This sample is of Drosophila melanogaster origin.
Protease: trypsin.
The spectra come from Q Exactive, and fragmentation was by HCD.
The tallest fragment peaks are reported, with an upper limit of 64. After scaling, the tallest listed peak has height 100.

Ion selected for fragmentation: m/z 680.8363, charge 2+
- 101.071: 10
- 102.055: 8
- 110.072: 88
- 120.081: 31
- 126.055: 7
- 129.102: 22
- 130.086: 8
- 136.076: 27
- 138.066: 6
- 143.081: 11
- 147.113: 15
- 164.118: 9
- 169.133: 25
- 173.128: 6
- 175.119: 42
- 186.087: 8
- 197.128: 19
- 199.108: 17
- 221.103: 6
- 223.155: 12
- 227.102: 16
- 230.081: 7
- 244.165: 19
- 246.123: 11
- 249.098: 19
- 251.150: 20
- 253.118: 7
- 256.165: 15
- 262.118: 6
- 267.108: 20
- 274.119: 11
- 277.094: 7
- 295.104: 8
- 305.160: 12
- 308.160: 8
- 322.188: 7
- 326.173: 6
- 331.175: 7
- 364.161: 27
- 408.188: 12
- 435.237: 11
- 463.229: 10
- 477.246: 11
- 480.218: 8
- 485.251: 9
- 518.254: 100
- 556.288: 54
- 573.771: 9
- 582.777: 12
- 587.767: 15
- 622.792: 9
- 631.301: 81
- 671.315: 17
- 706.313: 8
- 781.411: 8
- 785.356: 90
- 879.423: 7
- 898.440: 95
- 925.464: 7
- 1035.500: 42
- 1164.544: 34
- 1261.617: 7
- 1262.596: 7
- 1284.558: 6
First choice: VPEHLNDAYFR
Assignment confidence: 0.99
Mods: none; Theoretical neutral mass: 1359.6571 Da; Precursor mass error: +0.7 ppm; Bonds covered: 10 of 10; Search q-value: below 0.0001; Source protein: Large ribosomal subunit protein eL6 (RpL6, Q9V9W3); Protein's organism: Drosophila melanogaster; Neutral mass: 1359.658 Da; Order not fixed by the main ion series: none
Peak identities: 518.254 [y8++]; 898.440 [y7]; 785.356 [y6]; 110.072 [Imm-H]; 631.301 [y10++]; 556.288 [y4]; 1035.500 [y8]; 175.119 [y1]; 1164.544 [y9]; 120.081 [Imm-F]; 364.161 [int(PEH)]; 136.076 [Imm-Y]; 169.133 [a2]; 251.150 [int(HL)]; 267.108 [int(EH)]; 249.098 [int(EH-H2O)]; 197.128 [b2]; 199.108 [int(PE-CO)]; 671.315 [y5]; 227.102 [int(PE)]; 305.160 [y2-NH3]; 223.155 [int(HL-CO)]; 582.777 [y9++]; 477.246 [int(PEHL)]; 435.237 [a4]; 463.229 [b4]; 573.771 [y9-H2O++]; 622.792 [y10-NH3++]; 485.251 [y3]; 102.055 [Imm-E]; 308.160 [b3-H2O]; 706.313 [int(PEHLND)]; 480.218 [int(HLND)]; 322.188 [y2]; 326.173 [b3]